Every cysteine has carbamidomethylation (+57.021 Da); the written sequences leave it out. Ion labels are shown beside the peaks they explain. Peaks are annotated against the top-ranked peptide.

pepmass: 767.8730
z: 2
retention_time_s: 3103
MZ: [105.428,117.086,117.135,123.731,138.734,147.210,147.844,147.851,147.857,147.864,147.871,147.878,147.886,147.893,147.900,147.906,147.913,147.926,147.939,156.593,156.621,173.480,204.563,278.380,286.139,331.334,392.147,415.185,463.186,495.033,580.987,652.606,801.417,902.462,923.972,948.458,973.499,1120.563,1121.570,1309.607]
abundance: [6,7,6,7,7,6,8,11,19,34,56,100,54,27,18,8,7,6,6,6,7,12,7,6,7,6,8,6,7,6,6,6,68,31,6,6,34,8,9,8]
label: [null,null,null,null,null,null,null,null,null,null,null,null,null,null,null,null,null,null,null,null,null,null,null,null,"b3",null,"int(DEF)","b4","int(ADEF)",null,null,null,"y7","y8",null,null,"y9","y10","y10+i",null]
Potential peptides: {"VADEFATPSDDLVR": "good, 90%"}
PTMs: none; Theoretical neutral mass: 1533.7311 Da; Mass error: +0.2 ppm; Protein's organism: Nitratidesulfovibrio vulgaris; Measured neutral mass: 1533.731 Da; Order not fixed by the main ion series: V1-D3, P8-R14

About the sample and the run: Organism of origin: Nitratidesulfovibrio vulgaris str. Hildenborough. Experimental condition: strain: Hildenborough DSM 644; material: whole cell pellet; treatment: no sulfamethoxazole; dose: 0 µM; medium: hydrogen, acetate, sulfate; time: day 31, late stationary phase; extract: tryptic digest of crude extract. The proteins underwent trypsin digestion. Recorded with HCD fragmentation (instrument: Orbitrap Fusion).